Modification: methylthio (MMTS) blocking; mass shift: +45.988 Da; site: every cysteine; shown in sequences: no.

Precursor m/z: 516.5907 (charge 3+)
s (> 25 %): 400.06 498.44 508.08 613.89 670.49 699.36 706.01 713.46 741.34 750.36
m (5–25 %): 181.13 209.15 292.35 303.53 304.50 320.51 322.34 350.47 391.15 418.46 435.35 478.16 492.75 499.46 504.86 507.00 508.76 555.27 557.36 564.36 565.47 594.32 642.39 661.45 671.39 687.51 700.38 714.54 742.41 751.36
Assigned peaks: 555.27: y4 | 642.39: y5 +S | 699.36: y6 +G | 400.06: y7^2 +V | 492.75: y9^2 +AD | 613.89: y11^2 +LE | 670.49: y12^2 +L | 706.01: y13^2 +A | 209.15: b2 +HA | 322.34: b3 +L | 435.35: b4 +L | 564.36: b5 +E | 750.36: b7 +AD | 687.51: b13^2 | 181.13: a2 | 700.38: y6+i | 751.36: b7+i
Peptide candidates:
1) HALLEADVGSHQDR (confidence 0.99)
Formula: C64H102N22O23 | Theoretical neutral mass: 1546.7488 Da | Precursor mass error: +0.9 ppm | Cleavages seen: 10 of 13 | Protein match: SH3 domain-containing protein (BEMITA_LOCUS3371, A0A9P0CBB6) | Residues whose order the peaks leave open: A6-D7, H11-D13

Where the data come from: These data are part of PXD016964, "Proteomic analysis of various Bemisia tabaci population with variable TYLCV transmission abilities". The sample under study is from Bemisia tabaci. Experimental condition: material: whole adult insects; medium: cotton seedlings. Protease for the digest: trypsin. Measured on LTQ Orbitrap Velos. The fragment scans are low resolution (about ±0.5 m/z).